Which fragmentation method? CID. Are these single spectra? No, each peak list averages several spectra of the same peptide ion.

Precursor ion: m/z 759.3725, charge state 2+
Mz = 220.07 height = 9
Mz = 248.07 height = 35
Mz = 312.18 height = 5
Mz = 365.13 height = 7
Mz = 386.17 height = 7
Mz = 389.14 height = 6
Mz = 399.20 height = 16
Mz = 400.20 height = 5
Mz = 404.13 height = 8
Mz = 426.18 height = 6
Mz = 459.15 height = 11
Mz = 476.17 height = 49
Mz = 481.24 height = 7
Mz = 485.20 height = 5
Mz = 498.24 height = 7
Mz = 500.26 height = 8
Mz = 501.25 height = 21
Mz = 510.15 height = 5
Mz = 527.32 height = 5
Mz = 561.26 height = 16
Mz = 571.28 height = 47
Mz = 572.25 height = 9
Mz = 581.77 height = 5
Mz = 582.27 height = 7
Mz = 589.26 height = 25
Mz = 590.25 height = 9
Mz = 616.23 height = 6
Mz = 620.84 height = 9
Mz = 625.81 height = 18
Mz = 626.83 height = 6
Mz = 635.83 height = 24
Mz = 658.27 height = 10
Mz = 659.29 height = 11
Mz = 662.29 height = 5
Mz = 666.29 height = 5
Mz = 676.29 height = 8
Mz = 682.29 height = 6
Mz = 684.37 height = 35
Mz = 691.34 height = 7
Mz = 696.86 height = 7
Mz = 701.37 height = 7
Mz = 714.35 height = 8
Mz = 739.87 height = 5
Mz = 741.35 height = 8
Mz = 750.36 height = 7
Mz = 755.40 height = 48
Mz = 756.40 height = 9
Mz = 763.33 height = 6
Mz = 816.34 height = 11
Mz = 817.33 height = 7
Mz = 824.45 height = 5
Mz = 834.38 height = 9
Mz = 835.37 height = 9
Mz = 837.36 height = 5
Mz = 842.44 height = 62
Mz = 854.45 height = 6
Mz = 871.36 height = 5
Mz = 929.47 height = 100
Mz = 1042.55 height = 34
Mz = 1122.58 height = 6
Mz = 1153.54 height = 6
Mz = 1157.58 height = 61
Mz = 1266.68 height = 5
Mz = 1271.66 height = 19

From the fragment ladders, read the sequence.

Precursor m/z = 759.3725, charge = 2+, neutral mass = 1516.730 Da.

The y series is read from the C-terminus and starts from water plus a proton (19.018):
y ion 399.20: +380.18 = a gap that this step does not resolve
y ion 500.26: +101.06 = T
y ion 571.28: +71.02 = A
y ion 684.37: +113.09 = L/I
y ion 755.40: +71.03 = A
y ion 842.44: +87.04 = S
y ion 929.47: +87.03 = S
y ion 1042.55: +113.08 = L/I
y ion 1157.58: +115.03 = D
The whole peptide (MH+) lies 360.16 above the last y ion, matching a gap that this step does not resolve

From the N-terminus, the b series, with one proton (1.007) as its origin:
b ion 248.07: +247.06 = a gap that this step does not resolve
b ion 476.17: +228.10 = possibly D + L/I, or E + V, or M + P, or N + N (order not shown)
b ion 589.26: +113.09 = L/I
b ion 676.29: +87.03 = S
b ion 763.33: +87.04 = S

Across the two ladders, b 248.07 to the complement of y 1157.58: 113.10 = L/I

Sequence with mass gaps: [247.06 Da]LDLSSALAT[380.18 Da]. L is written for L/I.

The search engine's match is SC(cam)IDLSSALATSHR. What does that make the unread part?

SC(cam) accounts for the 247.06 gap (calc. 247.063).
SHR accounts for the 380.18 gap (calc. 380.192).
Total: 1516.730 Da calculated, 1516.730 Da from the precursor.

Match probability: 0.99
Ion assignments: 399.20 [y3], 500.26 [y4], 571.28 [y5], 684.37 [y6], 755.40 [y7], 842.44 [y8], 929.47 [y9], 1042.55 [y10], 1157.58 [y11], 635.83 [y12++], 248.07 [b2], 476.17 [b4], 589.26 [b5], 676.29 [b6], 763.33 [b7], 626.83 [y12-H2O++], 658.27 [b6-H2O], 816.34 [b8-H2O], 220.07 [a2], 561.26 [a5], 750.36 [p-H2O++], 389.14 [internal C(cam)ID], 400.20 [y3 isotope], 756.40 [y7 isotope]